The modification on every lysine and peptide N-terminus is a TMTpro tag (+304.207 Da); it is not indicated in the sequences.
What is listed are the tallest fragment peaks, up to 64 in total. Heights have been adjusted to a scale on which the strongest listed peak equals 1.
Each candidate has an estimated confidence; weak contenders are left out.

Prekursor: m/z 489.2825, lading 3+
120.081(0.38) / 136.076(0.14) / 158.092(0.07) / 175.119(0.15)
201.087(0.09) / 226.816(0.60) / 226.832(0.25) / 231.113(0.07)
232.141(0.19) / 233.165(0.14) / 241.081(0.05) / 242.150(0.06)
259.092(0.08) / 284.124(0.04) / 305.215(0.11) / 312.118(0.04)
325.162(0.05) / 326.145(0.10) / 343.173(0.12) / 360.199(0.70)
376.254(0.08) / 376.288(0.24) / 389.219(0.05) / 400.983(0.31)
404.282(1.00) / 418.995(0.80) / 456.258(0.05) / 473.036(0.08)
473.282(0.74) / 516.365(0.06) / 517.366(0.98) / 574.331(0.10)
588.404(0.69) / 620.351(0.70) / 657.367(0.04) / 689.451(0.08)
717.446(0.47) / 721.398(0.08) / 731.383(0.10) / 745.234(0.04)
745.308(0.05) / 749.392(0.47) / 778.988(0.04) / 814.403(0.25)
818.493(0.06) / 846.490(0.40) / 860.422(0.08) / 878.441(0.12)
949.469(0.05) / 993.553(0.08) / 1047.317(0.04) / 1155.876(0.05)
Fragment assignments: 120.081 immonium F | 158.092 y1-NH3 | 175.119 y1 | 201.087 internal-AE | 232.141 y2 | 241.081 internal-EE-H2O | 242.150 internal-IQ | 259.092 internal-EE | 305.215 whole tag | 343.173 y3-NH3 | 360.199 y3 | 376.288 a1 | 389.219 internal-FIQ | 404.282 b1 | 456.258 y4-NH3 | 473.282 y4 | 517.366 b2 | 588.404 b3 | 620.351 y5 | 689.451 a4 | 717.446 b4 | 731.383 y6-H2O | 749.392 y6 | 818.493 a5 | 846.490 b5 | 860.422 y7-H2O | 878.441 y7 | 949.469 y8 | 993.553 b6
Best match: VLAEEFIQGR, probability 0.99
PTMs: only the fixed ones | Theoretical neutral mass: 1464.8261 Da | Error: -0.3 ppm | Bond coverage: 9 of 9 | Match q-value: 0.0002 | Protein: D-alanine--D-alanine ligase (ddl, Q6MQ94) | Position in protein: 216-225 | Neutral mass: 1464.826 Da | Order not fixed by the main ion series: none

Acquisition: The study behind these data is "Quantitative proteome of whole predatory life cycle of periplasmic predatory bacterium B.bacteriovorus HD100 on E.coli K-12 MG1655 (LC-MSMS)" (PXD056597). Species of origin: Bdellovibrio bacteriovorus HD100. Sample details: strain: HD100 and K-12 MG1655; material: cell pellet; genotype: wild type; medium: Ca/HEPES buffer. Digestion protease: trypsin. Spectrometer: Orbitrap Fusion Lumos.